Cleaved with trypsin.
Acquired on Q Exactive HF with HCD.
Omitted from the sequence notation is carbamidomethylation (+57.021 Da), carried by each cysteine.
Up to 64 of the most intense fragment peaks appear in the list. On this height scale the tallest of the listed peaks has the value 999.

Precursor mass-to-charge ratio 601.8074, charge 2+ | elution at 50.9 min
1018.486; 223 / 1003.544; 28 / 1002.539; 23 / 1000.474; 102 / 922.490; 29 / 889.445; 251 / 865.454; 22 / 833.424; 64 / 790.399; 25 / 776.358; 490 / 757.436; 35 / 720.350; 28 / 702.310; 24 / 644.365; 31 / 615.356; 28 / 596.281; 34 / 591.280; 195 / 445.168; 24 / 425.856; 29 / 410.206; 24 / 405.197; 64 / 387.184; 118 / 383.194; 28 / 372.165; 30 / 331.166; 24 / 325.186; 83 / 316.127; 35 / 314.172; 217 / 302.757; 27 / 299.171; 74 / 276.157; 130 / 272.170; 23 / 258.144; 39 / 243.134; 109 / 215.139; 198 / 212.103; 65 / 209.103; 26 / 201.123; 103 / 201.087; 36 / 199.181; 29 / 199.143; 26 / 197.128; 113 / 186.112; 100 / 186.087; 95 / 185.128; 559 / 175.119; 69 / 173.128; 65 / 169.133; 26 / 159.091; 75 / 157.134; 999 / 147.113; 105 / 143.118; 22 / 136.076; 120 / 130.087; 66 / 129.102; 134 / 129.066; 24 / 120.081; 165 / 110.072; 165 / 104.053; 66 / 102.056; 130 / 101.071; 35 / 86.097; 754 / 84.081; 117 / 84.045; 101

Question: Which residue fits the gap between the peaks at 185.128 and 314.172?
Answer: That is a gap of 129.044, so it matches glutamate (E) (residue mass 129.043).

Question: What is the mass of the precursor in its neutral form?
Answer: A neutral mass of 1201.600 Da follows from (m/z − 1.00728) × 2.

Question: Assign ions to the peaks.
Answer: 147.113 y1 +K, 276.157 y2 +E, 405.197 y3 +E, 591.280 y4 +W, 776.358 y6 +GQ, 889.445 y7 +I, 1018.486 y8 +E, 185.128 b2 +AL, 314.172 b3 +E, 129.102 y1-H2O, 130.087 y1-NH3, 258.144 y2-H2O, 387.184 y3-H2O, 702.310 y5-NH3, 1000.474 y8-H2O, 157.134 a2, 186.087 int. GQ, 215.139 int. LE-CO, 243.134 int. LE, 299.171 int. IGQ, 316.127 int. WE, 372.165 int. GQW, 84.045 immonium E-H2O, 84.081 immonium K-NH3, 86.097 immonium L/I, 101.071 immonium Q, 102.056 immonium E, 159.091 immonium W

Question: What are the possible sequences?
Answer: ALEIGQWEEK
Conf.: near certain, 99%

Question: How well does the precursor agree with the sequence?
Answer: The m/z should be 601.8062 in theory, so the error is +1.9 ppm.

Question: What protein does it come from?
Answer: peptide chain release factor N(5)-glutamine methyltransferase (HemK1, Q95R65), residues 41 to 50; it is shared, with other genes numbering 2.